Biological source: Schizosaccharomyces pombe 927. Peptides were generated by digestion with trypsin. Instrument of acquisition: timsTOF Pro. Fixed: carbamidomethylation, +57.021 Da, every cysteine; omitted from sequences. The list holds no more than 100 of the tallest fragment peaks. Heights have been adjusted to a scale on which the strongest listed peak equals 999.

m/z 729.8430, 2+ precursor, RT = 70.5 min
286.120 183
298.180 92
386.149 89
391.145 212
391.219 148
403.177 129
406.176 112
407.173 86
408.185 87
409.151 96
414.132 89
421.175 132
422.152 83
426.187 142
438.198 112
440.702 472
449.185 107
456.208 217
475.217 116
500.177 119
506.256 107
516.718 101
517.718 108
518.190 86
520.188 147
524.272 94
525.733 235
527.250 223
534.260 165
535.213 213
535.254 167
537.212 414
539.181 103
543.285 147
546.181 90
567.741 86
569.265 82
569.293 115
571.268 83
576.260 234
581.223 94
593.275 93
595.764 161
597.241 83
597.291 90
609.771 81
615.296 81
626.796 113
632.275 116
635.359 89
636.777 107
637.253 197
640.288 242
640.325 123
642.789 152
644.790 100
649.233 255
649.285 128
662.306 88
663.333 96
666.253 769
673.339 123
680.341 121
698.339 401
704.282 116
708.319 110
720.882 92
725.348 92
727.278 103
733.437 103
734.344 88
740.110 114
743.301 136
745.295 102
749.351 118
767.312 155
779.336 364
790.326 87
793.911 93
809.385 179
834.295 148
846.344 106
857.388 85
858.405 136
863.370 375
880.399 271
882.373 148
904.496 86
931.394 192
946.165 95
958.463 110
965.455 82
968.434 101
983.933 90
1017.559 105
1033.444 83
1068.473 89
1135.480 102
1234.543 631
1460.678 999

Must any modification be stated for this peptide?
No.

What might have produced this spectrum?
* MNYQEITSTTTAV - firm

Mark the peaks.
| m/z | ion |
|---|---|
| 391.145 | b_3-H2O |
| 391.219 | y_4 |
| 409.151 | b_3 |
| 520.188 | b_4-NH3 |
| 535.213 | internal NYQE |
| 537.212 | b_4 |
| 649.233 | b_5-NH3 |
| 666.253 | b_5 |
| 680.341 | y_7 |
| 779.336 | b_6 |
| 863.370 | b_7-NH3 |
| 880.399 | b_7 |
| 1068.473 | b_9 |

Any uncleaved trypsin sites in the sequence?
Missed cleavages: none.

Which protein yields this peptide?
Large ribosomal subunit protein uL16m (mrpl16, Q9Y822), residues 203 to 215.

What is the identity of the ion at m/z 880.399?
That's b_7 at m/z 880.399, in other words the first 7 residues (MNYQEIT), charge 1+.